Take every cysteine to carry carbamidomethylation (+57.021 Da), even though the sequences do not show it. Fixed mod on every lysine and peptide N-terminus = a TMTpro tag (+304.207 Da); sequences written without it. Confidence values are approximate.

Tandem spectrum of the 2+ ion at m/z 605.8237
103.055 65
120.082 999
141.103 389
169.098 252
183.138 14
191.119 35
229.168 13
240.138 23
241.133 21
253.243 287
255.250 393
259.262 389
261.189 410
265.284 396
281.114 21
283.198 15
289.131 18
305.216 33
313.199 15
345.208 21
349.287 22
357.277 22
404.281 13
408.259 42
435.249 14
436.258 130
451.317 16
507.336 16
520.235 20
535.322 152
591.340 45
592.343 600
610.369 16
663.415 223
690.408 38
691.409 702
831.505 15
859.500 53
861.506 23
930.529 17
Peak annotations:
  281.11 y2+ +FD
  520.24 y5+ +PAA
  436.26 b1+ +M
  535.32 b2+ +V
  592.34 b3+ +G
  691.41 b4+ +V
  859.50 b6+ +PA
  930.53 b7+ +A
  408.26 a1+
  507.34 a2+
  663.42 a4+
  831.51 a6+
  141.10 internal PA-CO
  169.10 internal PA
  120.08 F immonium
  305.22 intact tag
Plausible peptides: {"MVGVPAAFD": "firm"}
Modified residues: only the fixed ones; Calculated monoisotopic mass: 1209.6388 Da; Precursor error: -4.9 ppm; Matched intensity: 61%; Backbone bonds with an ion: 6 of 8; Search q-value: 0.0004; From protein: Trifunctional enzyme subunit alpha, mitochondrial (Hadha, G3GXQ3); Measured neutral mass: 1209.633 Da; Specificity: one end was not made by the enzyme

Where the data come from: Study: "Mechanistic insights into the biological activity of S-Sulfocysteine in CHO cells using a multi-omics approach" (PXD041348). The sample was obtained from Cricetulus griseus. Conditions of this sample: run type: fraction series; strain: CHO-K1 GS; material: cells; extract: tryptic peptides, high pH reversed-phase fraction; fraction: fraction 3. Proteins were proteolysed with trypsin. Instrument for these spectra: timsTOF Pro.